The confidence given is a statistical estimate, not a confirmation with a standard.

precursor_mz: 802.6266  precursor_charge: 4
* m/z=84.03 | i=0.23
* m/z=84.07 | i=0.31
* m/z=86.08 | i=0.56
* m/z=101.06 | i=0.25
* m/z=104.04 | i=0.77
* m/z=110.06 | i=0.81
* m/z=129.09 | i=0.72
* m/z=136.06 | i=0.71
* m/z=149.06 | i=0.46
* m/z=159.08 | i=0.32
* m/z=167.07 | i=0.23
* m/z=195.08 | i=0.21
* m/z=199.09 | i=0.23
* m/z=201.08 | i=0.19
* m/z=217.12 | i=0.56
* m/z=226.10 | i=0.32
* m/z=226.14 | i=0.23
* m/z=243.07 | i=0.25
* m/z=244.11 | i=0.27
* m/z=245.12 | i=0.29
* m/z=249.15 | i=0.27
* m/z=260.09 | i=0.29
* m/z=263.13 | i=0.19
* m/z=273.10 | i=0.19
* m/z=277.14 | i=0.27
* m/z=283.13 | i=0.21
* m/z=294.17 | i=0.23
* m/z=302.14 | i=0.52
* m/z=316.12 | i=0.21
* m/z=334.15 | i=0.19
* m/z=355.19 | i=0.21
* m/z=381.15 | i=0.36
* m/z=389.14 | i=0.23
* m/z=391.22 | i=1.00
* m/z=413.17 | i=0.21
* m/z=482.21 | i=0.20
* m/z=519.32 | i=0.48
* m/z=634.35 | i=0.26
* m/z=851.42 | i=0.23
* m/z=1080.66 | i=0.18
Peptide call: MQEASNGKDTMTGHWEIMGLY[Phospho]IDKPFK [40%]; alternatively MQEAS[Phospho]NGKDTMTGHWEIMGLYIDKPFK [10%]; alternatively MQEASNGKDT[Phospho]MTGHWEIMGLYIDKPFK [5%]
Annotated peaks, assuming the first: 519.32 y4; 634.35 y5; 851.42 y13-H2O++

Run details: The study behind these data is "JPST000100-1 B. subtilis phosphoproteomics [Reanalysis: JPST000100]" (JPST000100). Organism of origin: Bacillus subtilis. Conditions of this sample: extract: phosphopeptide enrichment. Proteolysis was carried out with trypsin. The instrument used was TripleTOF 5600.